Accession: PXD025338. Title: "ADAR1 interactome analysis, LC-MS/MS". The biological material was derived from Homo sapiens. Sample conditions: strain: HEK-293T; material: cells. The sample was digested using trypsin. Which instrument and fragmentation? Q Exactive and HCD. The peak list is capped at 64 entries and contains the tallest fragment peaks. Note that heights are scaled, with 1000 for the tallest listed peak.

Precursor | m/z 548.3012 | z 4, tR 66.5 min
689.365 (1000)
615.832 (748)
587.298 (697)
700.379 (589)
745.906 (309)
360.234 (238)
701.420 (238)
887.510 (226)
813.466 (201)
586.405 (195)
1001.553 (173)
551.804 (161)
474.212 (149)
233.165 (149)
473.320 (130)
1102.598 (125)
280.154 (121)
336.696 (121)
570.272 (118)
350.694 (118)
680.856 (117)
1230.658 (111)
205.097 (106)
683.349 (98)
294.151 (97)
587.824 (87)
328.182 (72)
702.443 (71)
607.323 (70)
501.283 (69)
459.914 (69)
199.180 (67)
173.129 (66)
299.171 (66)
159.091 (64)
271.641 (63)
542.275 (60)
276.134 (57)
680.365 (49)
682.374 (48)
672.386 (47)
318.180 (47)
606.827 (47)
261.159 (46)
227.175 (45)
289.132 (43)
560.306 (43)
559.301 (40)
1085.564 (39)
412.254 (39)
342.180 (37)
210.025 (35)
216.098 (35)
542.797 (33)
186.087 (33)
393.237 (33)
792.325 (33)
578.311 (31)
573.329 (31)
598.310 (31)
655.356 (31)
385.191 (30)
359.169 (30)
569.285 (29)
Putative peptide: C[+57.0215]KGQLLIFGATNWDLIGRK, probability 0.99
Modified residues: carbamidomethylation on C1
Share of listed intensity explained: 85%
Cleavages seen: 12 of 18
From protein: Protein RCC2 (RCC2, Q9P258)
Protein positions: 102-120
Labelled peaks: y3 at 360.234, y4 at 473.320, y5 at 586.405, y7 at 887.510, y8 at 1001.553, y8^2 at 501.283, y9 at 1102.598, y9^2 at 551.804, y11 at 1230.658, y11^2 at 615.832, y12^2 at 689.365, y12^3 at 459.914, y13^2 at 745.906, b2 at 289.132, b4 at 474.212, b5 at 587.298, b5^2 at 294.151, b6 at 700.379, b6^2 at 350.694, b7 at 813.466, y9-17 at 1085.564, y9-18^2 at 542.797, y10-18^2 at 578.311, y11-18^2 at 606.827, y11-17^2 at 607.323, y12-18^2 at 680.365, y12-17^2 at 680.856, b5-18 at 569.285, b5-17 at 570.272, b6-18 at 682.374, b6-17 at 683.349, b6-17^2 at 342.180, a5 at 559.301, a6 at 672.386, int(GQ) at 186.087, int(LL-28) at 199.180, int(FG) at 205.097, int(TN) at 216.098, int(LL) at 227.175, int(IF-28) at 233.165, int(IF) at 261.159, int(FGA) at 276.134, int(GQL) at 299.171, int(IFG) at 318.180, int(GQLL) at 412.254, Imm-W at 159.091